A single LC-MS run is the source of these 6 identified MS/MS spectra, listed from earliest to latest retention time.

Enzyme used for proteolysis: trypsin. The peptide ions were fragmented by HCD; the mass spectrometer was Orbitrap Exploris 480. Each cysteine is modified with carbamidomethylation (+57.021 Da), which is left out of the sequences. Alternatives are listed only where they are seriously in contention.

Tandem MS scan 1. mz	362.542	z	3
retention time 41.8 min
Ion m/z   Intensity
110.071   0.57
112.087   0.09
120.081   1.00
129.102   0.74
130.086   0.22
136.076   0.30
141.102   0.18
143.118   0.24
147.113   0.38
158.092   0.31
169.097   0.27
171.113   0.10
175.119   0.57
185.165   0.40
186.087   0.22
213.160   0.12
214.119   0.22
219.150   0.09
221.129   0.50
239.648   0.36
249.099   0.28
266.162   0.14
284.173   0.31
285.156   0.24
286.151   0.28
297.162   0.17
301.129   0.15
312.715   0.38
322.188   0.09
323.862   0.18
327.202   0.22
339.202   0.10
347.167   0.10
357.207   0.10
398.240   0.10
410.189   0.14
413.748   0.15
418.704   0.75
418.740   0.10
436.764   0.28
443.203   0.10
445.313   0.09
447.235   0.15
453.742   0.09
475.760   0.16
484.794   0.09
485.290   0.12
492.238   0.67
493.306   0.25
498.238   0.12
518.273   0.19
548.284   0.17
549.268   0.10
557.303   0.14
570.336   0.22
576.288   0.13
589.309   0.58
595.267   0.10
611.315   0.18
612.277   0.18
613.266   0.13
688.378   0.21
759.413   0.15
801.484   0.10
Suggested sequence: IVNAVAAYHK (very high, 99%)
Formula: C50H80N14O13
Intensity explained: 33%
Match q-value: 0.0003
Assigned peaks: y(1) = 147.113, y(2) = 284.173, y(3) = 447.235, y(4) = 518.273, y(5) = 589.309, y(6) = 688.378, y(7) = 759.413, b(2) = 213.160, b(3) = 327.202, b(4) = 398.240, y(1)-H2O = 129.102, y(1)-NH3 = 130.086, y(2)-H2O = 266.162, a(2) = 185.165, internal VNA = 285.156, internal AAYH = 443.203, imm(H) = 110.071, imm(Y) = 136.076

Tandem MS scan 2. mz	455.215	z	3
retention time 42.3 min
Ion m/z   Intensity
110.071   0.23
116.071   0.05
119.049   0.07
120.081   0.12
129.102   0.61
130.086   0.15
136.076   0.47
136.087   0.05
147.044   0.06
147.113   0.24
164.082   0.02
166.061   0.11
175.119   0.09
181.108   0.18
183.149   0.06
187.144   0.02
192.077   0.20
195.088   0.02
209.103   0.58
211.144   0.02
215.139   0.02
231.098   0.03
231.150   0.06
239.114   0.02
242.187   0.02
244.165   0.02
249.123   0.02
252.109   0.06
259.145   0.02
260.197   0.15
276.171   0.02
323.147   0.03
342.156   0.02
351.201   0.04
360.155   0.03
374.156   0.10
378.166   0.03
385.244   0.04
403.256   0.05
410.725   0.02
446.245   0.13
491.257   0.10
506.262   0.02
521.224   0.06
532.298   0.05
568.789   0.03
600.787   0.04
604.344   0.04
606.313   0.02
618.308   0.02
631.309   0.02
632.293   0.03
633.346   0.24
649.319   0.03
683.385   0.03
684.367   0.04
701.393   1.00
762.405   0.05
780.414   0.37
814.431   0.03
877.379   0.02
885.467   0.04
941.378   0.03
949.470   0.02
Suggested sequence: YGGHAM[Oxidation]LDQDLK (high, 90%)
Formula: C58H90N16O20S
Intensity explained: 33%
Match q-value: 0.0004
Assigned peaks: y(1) = 147.113, y(2) = 260.197, y(5) = 618.308, y(8) = 949.470, y(11)++ = 600.787, y(1)-H2O = 129.102, y(1)-NH3 = 130.086, y(2)-H2O = 242.187, y(7)-CH4SO = 814.431, y(8)-CH4SO = 885.467, y(11)-CH4SO++ = 568.789, internal GGH = 252.109, internal GGHA = 323.147, imm(H) = 110.071, imm(Y) = 136.076

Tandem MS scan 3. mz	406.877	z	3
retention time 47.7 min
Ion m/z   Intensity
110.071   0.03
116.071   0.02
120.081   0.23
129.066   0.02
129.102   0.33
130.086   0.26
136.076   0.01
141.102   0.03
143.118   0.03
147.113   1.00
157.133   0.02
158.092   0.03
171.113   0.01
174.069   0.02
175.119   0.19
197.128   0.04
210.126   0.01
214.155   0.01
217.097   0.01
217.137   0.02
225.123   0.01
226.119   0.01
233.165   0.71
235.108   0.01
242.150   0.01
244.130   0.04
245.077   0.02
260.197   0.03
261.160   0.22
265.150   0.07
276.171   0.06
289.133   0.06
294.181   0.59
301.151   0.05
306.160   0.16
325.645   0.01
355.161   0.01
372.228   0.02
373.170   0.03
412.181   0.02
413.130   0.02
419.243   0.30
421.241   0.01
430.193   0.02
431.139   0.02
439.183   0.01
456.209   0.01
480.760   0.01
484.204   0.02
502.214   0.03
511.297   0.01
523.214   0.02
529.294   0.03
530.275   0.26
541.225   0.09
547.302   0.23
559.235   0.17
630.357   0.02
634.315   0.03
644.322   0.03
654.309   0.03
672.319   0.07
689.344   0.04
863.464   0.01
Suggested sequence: KDEEGLQIMR (very high, 99%)
Formula: C50H87N15O18S
Intensity explained: 31%
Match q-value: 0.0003
Assigned peaks: y(1) = 175.119, y(2) = 306.160, y(3) = 419.243, y(3)++ = 210.126, y(4) = 547.302, b(2) = 244.130, b(3) = 373.170, b(4) = 502.214, b(5) = 559.235, b(6) = 672.319, y(1)-NH3 = 158.092, y(2)-NH3 = 289.133, y(4)-H2O = 529.294, y(4)-NH3 = 530.275, b(2)-H2O = 226.119, b(3)-H2O = 355.161, b(4)-H2O = 484.204, b(5)-H2O = 541.225, b(6)-H2O = 654.309, a(6) = 644.322, internal DEEG = 431.139

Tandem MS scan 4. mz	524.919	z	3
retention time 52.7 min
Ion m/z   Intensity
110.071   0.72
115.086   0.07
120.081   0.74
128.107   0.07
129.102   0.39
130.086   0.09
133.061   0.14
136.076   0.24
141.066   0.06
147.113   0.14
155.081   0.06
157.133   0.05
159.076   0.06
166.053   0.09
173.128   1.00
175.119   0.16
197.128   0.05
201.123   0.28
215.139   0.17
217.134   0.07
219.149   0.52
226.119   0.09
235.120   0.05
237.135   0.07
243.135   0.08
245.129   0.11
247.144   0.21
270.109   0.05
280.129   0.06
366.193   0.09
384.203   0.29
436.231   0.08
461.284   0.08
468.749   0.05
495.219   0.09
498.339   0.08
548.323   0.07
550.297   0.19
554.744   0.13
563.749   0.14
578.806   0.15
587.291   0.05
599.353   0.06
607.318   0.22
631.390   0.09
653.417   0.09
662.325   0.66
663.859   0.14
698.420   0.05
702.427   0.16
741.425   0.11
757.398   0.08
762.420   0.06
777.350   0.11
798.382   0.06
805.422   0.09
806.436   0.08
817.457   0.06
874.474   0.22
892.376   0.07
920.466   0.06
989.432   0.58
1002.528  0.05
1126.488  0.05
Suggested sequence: TVFVHPDDPENFR (very high, 99%)
Formula: C71H101N19O22
Intensity explained: 57%
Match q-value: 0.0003
Assigned peaks: y(1) = 175.119, y(3) = 436.231, y(5) = 662.325, y(6) = 777.350, y(7) = 892.376, y(8) = 989.432, y(8)++ = 495.219, y(9) = 1126.488, y(9)++ = 563.749, b(2) = 201.123, y(9)-H2O++ = 554.744, a(2) = 173.128, internal VF-CO = 219.149, internal HP = 235.120, internal VH = 237.135, internal VF = 247.144, internal FVH = 384.203, imm(H) = 110.071, imm(F) = 120.081

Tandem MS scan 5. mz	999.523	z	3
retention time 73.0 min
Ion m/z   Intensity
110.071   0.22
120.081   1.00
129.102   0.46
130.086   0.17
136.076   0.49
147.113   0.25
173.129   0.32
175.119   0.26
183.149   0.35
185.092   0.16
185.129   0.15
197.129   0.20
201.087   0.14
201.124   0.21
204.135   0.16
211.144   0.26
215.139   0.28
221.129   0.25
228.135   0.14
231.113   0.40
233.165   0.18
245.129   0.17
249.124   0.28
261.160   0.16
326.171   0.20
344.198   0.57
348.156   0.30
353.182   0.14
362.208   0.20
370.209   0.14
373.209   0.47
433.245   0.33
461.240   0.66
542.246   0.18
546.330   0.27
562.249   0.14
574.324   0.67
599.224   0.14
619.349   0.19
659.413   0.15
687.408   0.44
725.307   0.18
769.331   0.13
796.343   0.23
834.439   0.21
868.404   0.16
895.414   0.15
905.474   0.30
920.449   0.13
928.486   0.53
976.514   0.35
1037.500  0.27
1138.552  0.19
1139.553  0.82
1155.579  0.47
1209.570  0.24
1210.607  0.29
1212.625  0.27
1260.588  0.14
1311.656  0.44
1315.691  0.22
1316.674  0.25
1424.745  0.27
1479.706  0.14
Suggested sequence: IPSYILPIDTDGTSVLTAYAAGKFEPEK (high, 90%)
Formula: C138H214N30O44
Intensity explained: 53%
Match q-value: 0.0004
Assigned peaks: y(1) = 147.113, y(3) = 373.209, y(7) = 834.439, y(8) = 905.474, y(9) = 976.514, y(11) = 1210.607, y(12) = 1311.656, y(13) = 1424.745, y(22)++ = 1155.579, b(2) = 211.144, b(4) = 461.240, b(5) = 574.324, b(6) = 687.408, y(1)-H2O = 129.102, y(1)-NH3 = 130.086, a(2) = 183.149, a(4) = 433.245, a(5) = 546.330, a(6) = 659.413, internal PS = 185.092, internal LT-H2O = 197.129, internal LT = 215.139, internal PID = 326.171, internal PSY = 348.156, internal PIDTD = 542.246, imm(F) = 120.081, imm(Y) = 136.076

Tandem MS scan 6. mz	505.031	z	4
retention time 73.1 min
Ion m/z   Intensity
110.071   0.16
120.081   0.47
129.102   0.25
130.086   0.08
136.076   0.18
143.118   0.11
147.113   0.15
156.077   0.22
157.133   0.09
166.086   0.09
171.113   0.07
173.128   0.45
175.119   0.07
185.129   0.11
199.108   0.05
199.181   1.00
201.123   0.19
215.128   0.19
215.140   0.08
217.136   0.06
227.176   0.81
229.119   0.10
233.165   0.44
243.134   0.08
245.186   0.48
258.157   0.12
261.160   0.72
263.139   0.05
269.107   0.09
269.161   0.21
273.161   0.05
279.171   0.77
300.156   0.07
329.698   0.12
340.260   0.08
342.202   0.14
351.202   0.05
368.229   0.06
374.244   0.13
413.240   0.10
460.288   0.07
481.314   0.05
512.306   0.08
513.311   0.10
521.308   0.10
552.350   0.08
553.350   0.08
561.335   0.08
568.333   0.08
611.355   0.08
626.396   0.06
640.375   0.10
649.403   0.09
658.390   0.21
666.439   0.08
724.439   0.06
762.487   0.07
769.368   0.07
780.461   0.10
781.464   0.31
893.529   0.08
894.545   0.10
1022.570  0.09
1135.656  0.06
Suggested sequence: SIMHATAGILEMIKGIGFK (very high, 99%)
Formula: C91H153N23O24S2
Intensity explained: 30%
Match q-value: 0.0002
Assigned peaks: y(1) = 147.113, y(3) = 351.202, y(5) = 521.308, y(5)++ = 261.160, y(6) = 649.403, y(6)+++ = 217.136, y(7) = 762.487, y(8) = 893.529, y(9) = 1022.570, y(10) = 1135.656, y(10)++ = 568.333, b(2) = 201.123, b(8) = 769.368, y(1)-H2O = 129.102, y(1)-NH3 = 130.086, a(2) = 173.128, internal GILE = 413.240, imm(H) = 110.071, imm(F) = 120.081